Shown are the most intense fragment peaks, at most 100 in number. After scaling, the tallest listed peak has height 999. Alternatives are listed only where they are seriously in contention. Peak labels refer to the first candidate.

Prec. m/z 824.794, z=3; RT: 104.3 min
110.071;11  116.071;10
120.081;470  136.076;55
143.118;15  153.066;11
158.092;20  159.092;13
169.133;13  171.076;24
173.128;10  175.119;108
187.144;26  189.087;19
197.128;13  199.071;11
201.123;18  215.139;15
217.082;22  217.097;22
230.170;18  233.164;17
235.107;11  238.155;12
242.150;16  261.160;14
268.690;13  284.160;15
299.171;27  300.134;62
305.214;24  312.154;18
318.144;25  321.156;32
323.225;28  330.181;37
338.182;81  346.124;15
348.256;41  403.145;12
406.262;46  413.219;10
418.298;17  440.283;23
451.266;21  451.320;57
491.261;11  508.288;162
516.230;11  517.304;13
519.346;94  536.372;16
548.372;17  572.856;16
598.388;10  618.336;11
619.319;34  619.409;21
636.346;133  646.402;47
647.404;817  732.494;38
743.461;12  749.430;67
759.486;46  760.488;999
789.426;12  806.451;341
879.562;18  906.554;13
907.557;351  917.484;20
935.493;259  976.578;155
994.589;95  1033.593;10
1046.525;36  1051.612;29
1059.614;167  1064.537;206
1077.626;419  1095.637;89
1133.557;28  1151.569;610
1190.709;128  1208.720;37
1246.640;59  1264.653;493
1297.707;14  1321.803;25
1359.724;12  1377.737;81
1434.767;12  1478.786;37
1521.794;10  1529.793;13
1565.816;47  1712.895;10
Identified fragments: 760.49 -> b4, 647.40 -> b3, 1151.57 -> y10, 1264.65 -> y11, 120.08 -> immonium F, 1077.63 -> b7-18, 907.56 -> b5, 806.45 -> y7, 935.49 -> y8, 1064.54 -> y9, 508.29 -> y4, 976.58 -> b6-18, 636.35 -> y5, 1190.71 -> b8-18, 175.12 -> y1, 994.59 -> b6, 519.35 -> b2, 1095.64 -> b7, 338.18 -> y2, 1377.74 -> y12, 749.43 -> y6, 1246.64 -> y11-18, 136.08 -> immonium Y, 1565.82 -> y14, 406.26 -> b1, 732.49 -> a4, 1478.79 -> y13, 1208.72 -> b8, 1046.53 -> y9-18, 619.32 -> y5-17, 321.16 -> y2-17, 1133.56 -> y10-18, 299.17 -> internal GIQ, 187.14 -> internal TI-28, 1321.80 -> b9, 305.21 -> intact tag, 171.08 -> internal ST-18, 217.08 -> internal SE, 217.10 -> internal FS-18, 451.27 -> y3, 619.41 -> a3, 158.09 -> y1-17, 917.48 -> y8-18, 189.09 -> internal ST, 879.56 -> a5, 201.12 -> internal LS, 233.16 -> internal IF-28, 242.15 -> internal LQ, 215.14 -> internal TI, 346.12 -> internal SEE, 261.16 -> internal IF, 197.13 -> internal TI-18, 743.46 -> b4-17, 789.43 -> y7-17, 403.15 -> internal SEEG, 1359.72 -> y12-18, 235.11 -> internal FS, 491.26 -> y4-17, 199.07 -> internal SE-18, 1712.90 -> y15, 173.13 -> internal LS-28
Rank 1: (tmtpro)-TLQIFSTILSEEGIQGLYR
Est. probability: 0.99
Calculated mass: 2471.3596 Da | Bond coverage: 18 of 18 | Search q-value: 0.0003 | Measured neutral mass: 2471.360 Da

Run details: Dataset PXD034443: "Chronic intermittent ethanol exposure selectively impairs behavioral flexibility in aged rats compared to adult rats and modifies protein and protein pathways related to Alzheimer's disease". The sample was obtained from Rattus norvegicus. The sample: material: hippocampus; time: aged (70 weeks old at start); tmt mix: ethanol gavage and water gavage rats; fraction: 18. Enzyme: trypsin. Mass spectrometer: Q Exactive HF.